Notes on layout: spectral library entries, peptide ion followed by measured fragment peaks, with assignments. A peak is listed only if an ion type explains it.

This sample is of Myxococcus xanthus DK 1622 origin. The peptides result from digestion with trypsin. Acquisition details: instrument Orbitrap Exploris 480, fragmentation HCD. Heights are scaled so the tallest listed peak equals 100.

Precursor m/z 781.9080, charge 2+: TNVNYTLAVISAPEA
```
284.197; 3 internal LAV
298.139; 6 b3-NH3
316.151; 100 y3
387.190; 8 y4
429.209; 3 b4
474.224; 4 y5
587.305; 6 y6
592.268; 3 b5
788.402; 3 b7-H2O
806.410; 4 b7
859.435; 4 b8-H2O
860.410; 6 b8-NH3
877.438; 10 b8
958.504; 5 b9-H2O
959.486; 7 b9-NH3
976.506; 12 b9
```
Probability correct: 0.99

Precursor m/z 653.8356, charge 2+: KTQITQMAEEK
```
258.145; 25 y2-H2O
276.155; 45 y2
343.198; 13 internal TQI
387.192; 11 y3-H2O
405.197; 15 y3
471.293; 16 b4
476.233; 21 y4
572.341; 9 b5
589.785; 10 y10²⁺
607.280; 23 y5
644.831; 75 precursor-H2O²⁺
645.325; 100 precursor-NH3²⁺
700.401; 15 b6
735.347; 11 y6
836.380; 85 y7
902.484; 28 b8
949.466; 46 y8
1031.519; 37 b9
1060.506; 19 y9-NH3
1077.523; 68 y9
1160.560; 40 b10
1161.549; 21 y10-NH3
1178.576; 95 y10
```
Probability correct: 0.99

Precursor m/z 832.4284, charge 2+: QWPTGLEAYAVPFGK
```
287.150; 69 a2
297.135; 29 b2-H2O
298.121; 9 b2-NH3
315.146; 24 b2
448.256; 100 y4
498.257; 13 internal PTGLE
547.325; 10 y5
569.293; 10 internal PTGLEA
618.366; 11 y6
666.330; 7 b6-NH3
675.359; 41 y13²⁺
768.400; 8 y14²⁺
781.432; 9 y7
823.427; 37 precursor-H2O²⁺
852.464; 14 y8
981.508; 16 y9
1094.598; 7 y10
1151.612; 17 y11
1198.596; 13 b11-H2O
1252.660; 11 y12
1349.712; 74 y13
```
Probability correct: 0.99